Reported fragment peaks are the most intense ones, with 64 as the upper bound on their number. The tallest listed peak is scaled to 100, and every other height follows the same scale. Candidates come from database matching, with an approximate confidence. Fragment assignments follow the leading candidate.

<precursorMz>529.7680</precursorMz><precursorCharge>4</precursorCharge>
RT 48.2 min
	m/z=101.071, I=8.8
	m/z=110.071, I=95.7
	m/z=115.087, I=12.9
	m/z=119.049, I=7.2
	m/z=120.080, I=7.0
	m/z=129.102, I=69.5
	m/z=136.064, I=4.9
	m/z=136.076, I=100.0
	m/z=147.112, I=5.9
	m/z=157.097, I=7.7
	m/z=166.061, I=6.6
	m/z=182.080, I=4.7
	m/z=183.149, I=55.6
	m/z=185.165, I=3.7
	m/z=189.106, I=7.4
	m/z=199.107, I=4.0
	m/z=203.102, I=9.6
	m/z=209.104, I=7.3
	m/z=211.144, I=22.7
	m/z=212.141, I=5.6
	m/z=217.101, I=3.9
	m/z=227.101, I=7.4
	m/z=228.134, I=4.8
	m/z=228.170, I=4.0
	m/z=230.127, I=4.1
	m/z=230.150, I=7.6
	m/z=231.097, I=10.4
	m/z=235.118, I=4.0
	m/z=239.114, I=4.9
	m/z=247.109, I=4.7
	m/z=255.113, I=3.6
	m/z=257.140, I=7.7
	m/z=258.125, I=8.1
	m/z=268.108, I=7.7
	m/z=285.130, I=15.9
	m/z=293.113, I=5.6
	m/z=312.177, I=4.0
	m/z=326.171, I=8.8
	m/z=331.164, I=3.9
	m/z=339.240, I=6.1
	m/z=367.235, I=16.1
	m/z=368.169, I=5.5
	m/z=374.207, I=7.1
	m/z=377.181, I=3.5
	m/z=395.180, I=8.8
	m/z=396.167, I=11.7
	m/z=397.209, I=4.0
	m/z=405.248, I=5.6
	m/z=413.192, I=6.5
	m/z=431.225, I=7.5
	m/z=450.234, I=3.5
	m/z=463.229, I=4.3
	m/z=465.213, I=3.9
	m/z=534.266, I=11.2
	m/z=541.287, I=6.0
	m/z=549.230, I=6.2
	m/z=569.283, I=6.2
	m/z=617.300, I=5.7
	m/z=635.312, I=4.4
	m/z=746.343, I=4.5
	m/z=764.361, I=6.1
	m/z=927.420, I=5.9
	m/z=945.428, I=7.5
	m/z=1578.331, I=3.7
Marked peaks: 182.080: y1 | 549.230: y4 | 945.428: y8 | 230.150: b2 | 293.113: y2-H2O | 927.420: y8-H2O | 212.141: b2-H2O | 326.171: int(PEV) | 339.240: int(KPI) | 374.207: int(PIY) | 397.209: int(PEVA) | 413.192: int(QFH) | 463.229: int(HPEV) | 534.266: int(PEVAH) | 635.312: int(PEVAHT) | 101.071: imm Q | 110.071: imm H | 120.080: imm F | 136.076: imm Y
Candidate peptides:
1. TKPIYGVQFHPEVAHTEY	tentative, 60%
Neutral mass: 2115.043 Da

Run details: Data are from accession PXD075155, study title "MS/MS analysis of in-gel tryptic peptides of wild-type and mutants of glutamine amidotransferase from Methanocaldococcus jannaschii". Species: Methanocaldococcus jannaschii. The study asks which residues near Asn109 catalyse its conversion to a stable succinimide in Methanocaldococcus jannaschii glutamine amidotransferase (MjGATase). Wild-type and single and double point-mutant proteins were purified, digested in-gel with trypsin and analysed by LC-MS/MS. The goal was to measure the proportions of intact Asn109, succinimide and Asp/isoAsp forms. The sample: material: purified recombinant glutamine amidotransferase, in-gel tryptic peptides; genotype: D110N substitution. The proteins were cleaved with trypsin. Measurements were performed with Q Exactive HF as the instrument.